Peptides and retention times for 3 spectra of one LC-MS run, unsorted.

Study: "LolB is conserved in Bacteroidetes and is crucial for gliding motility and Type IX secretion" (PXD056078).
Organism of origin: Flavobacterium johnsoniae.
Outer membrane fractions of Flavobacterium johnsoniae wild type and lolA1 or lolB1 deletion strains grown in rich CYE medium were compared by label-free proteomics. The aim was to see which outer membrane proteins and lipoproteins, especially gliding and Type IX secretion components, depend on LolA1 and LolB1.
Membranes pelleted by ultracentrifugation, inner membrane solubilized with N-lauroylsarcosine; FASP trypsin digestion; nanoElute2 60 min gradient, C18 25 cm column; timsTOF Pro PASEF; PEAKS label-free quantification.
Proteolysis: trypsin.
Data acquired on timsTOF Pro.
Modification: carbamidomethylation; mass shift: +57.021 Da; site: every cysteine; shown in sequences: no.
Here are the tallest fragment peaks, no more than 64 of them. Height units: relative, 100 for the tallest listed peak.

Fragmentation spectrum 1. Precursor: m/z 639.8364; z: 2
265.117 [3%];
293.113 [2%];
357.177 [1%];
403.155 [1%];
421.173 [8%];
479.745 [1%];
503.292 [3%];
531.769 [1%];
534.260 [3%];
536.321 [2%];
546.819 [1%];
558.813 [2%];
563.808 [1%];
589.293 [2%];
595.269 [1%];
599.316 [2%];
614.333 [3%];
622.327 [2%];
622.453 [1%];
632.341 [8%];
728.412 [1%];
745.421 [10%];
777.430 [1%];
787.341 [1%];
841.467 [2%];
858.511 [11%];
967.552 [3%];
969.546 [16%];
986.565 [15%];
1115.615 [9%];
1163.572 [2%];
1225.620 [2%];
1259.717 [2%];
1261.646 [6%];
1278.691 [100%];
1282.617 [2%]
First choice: YEQILENNKK - 0.99
Peak assignments:
y4 503.292
y5 632.341
y6 745.421
y7 858.511
y8 986.565
y9 1115.615
b2 293.113
b3 421.173
b4 534.260
y5-H2O 614.333
y7-NH3 841.467
y8-NH3 969.546
b3-H2O 403.155
a2 265.117
int. LEN 357.177
RT: 15.6 min

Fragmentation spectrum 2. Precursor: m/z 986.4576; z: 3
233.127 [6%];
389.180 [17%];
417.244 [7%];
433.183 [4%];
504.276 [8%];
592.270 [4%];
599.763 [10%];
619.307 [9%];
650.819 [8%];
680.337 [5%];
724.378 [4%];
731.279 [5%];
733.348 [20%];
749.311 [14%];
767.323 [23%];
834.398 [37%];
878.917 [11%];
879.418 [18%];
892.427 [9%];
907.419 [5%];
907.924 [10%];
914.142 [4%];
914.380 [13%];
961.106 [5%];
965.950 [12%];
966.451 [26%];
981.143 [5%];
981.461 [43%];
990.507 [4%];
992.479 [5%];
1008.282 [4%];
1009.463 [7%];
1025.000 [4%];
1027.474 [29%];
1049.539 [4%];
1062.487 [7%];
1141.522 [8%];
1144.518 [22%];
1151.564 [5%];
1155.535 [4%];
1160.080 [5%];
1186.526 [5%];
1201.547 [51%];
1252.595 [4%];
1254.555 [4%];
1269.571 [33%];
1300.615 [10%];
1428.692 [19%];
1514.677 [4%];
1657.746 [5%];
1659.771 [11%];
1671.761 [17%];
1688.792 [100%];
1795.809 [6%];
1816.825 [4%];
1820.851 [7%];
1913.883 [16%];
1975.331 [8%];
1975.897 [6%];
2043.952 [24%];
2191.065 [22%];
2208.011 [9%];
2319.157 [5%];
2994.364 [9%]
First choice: FESSSTQFINGAPYQVGYFTNDSQAAK - 0.99
Peak assignments:
y4 417.244
y5 504.276
y6 619.307
y7 733.348
y8 834.398
y9 981.461
y10 1144.518
y11 1201.547
y12 1300.615
y12²⁺ 650.819
y13 1428.692
y15 1688.792
y17 1816.825
y18²⁺ 965.950
y19 2043.952
y20 2191.065
b7 767.323
b8 914.380
b9 1027.474
b10 1141.522
b12 1269.571
b15 1657.746
y11-H2O²⁺ 592.270
y15-NH3 1671.761
y18-NH3 1913.883
y21-NH3²⁺ 1151.564
b7-H2O 749.311
b9-H2O 1009.463
b17-H2O 1795.809
b20-NH3 2208.011
int. PYQ 389.180
y18²⁺ M+1 966.451
RT: 43.2 min

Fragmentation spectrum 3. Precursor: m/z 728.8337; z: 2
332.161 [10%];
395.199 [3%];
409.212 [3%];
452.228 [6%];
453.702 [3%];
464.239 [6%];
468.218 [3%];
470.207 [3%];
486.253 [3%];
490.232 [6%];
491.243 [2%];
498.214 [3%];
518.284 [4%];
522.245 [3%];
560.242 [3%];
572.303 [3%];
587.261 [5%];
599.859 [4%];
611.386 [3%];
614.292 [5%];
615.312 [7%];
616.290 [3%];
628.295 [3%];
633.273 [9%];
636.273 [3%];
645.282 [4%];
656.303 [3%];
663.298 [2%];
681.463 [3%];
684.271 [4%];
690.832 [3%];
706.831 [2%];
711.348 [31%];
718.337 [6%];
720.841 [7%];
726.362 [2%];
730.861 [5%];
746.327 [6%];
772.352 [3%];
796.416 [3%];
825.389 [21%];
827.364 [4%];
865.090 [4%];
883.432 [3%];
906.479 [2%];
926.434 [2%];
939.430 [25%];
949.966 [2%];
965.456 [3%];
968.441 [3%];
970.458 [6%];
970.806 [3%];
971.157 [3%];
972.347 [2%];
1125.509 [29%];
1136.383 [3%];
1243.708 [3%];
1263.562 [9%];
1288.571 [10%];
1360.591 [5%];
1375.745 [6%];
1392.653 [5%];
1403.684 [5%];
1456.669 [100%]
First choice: PAYWNNPYFER - 0.99
Peak assignments:
y4 614.292
y5 711.348
y6 825.389
y7 939.430
y8 1125.509
y9 1288.571
b3 332.161
b6 746.327
y9-NH3²⁺ 636.273
precursor 1456.669
RT: 39.7 min